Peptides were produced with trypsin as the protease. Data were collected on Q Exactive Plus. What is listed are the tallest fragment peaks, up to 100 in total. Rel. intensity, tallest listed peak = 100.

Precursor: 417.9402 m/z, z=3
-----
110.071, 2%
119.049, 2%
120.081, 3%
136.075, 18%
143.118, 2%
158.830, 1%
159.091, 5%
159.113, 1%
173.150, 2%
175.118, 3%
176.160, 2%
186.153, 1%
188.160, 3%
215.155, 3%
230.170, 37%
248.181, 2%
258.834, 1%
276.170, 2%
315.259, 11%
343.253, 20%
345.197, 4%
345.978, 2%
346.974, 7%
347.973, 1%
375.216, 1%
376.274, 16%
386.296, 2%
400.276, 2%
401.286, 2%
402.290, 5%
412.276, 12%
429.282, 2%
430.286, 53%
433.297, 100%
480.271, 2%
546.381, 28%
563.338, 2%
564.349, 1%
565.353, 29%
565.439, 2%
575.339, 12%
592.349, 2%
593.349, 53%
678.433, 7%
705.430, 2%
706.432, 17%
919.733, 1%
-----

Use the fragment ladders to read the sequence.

At charge 3+, a precursor m/z of 417.9402 gives a neutral mass of 1250.799 Da.

Start at 19.018 (water plus a proton) and follow the y series from the C-terminus:
y1 376.274: +357.256 = K(+229.16)
y2 433.297: +57.023 = G
y3 546.381: +113.084 = L/I
Step from the last y ion to MH+: 705.43 = unidentified residues

b ions, from the N-terminus, starting at a proton (1.007):
b1 343.253: +342.246 = L/I with the terminal +229.16
b2 430.286: +87.033 = S
b3 593.349: +163.063 = Y
b4 706.432: +113.083 = L/I
Whole peptide (MH+, less water) minus the last b ion: 527.36 = unidentified residues

The spectrum is assigned to [+229.1629]-ISYIIGK[+229.1629], calculated mass 1250.800 Da. These steps cannot tell L from I.

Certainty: high, 99%
Explained peaks: y1 = 376.274, y2 = 433.297, y3 = 546.381, b1 = 343.253, b2 = 430.286, b3 = 593.349, b4 = 706.432, b2-H2O = 412.276, b3-H2O = 575.339, a1 = 315.259, a2 = 402.290, a3 = 565.353, a4 = 678.433, immonium Y = 136.075, cleaved tag = 230.170